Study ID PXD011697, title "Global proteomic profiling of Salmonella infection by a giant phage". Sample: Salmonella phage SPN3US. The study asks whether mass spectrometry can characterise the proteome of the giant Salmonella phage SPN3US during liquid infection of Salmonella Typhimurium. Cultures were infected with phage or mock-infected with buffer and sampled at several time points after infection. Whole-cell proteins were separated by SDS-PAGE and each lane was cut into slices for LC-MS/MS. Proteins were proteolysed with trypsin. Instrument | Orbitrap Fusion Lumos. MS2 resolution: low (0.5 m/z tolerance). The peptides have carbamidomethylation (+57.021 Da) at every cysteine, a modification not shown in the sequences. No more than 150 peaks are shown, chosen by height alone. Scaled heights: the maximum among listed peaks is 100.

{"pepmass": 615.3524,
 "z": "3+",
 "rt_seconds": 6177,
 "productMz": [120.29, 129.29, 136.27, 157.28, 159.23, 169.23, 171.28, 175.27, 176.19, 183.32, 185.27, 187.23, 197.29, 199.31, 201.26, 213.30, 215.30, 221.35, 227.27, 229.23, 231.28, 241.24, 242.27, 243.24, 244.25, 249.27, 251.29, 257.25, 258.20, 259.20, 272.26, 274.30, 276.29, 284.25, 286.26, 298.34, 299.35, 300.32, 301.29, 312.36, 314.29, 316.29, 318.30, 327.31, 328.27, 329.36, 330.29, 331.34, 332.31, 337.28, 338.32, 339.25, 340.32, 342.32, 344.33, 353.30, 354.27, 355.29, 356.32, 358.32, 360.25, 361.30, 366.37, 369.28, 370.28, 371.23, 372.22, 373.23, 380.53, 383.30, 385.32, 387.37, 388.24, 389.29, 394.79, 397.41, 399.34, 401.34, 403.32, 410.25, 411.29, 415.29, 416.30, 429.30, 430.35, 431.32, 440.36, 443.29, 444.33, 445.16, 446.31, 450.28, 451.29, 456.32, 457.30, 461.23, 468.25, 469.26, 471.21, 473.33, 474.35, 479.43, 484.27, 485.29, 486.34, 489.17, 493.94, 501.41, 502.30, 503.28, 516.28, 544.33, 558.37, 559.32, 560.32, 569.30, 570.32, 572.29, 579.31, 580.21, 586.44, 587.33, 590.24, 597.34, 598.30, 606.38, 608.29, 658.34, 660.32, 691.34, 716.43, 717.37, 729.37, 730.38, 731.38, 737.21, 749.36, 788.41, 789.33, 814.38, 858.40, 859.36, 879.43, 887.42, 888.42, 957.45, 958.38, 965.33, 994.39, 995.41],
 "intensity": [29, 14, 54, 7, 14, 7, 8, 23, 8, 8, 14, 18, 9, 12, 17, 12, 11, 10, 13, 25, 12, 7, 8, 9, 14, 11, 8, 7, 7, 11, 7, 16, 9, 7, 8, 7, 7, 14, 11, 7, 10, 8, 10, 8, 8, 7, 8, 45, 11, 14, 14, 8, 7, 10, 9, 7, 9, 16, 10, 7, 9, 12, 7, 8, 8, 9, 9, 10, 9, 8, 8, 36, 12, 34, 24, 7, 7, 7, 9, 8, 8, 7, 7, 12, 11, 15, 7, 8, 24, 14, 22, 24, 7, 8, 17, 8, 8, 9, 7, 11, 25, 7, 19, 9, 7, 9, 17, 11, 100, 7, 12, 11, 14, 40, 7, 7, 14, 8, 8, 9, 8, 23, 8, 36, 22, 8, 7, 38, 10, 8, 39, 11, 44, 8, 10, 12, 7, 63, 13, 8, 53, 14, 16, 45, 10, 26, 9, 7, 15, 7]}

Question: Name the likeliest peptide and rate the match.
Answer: AHQLPIAGVVEAVIDGVR (0.99)

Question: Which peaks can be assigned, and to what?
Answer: 788.41 is b8 | 858.40 is y8 | 887.42 is b9 or y17²⁺ | 331.34 is y3 | 729.37 is y7 | 559.32 is y5 | 658.34 is y6 | 957.45 is y9 | 444.33 is b9²⁺ | 450.28 is b4 | 175.27 is y1 | 446.31 is y4 | 493.94 is b10²⁺ | 274.30 is y2 or b5²⁺ | 337.28 is b3 | 558.37 is b11²⁺ | 859.36 is y8 13C | 789.33 is b8 13C | 660.32 is b6 | 731.38 is b7 | 958.38 is y9 13C | 730.38 is y7 13C | 451.29 is b4 13C | 560.32 is y5 13C | 479.43 is y9²⁺

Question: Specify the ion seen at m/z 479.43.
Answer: The peak at m/z 479.43 is assigned to y9²⁺, which represents the last 9 residues (VEAVIDGVR), charge 2+.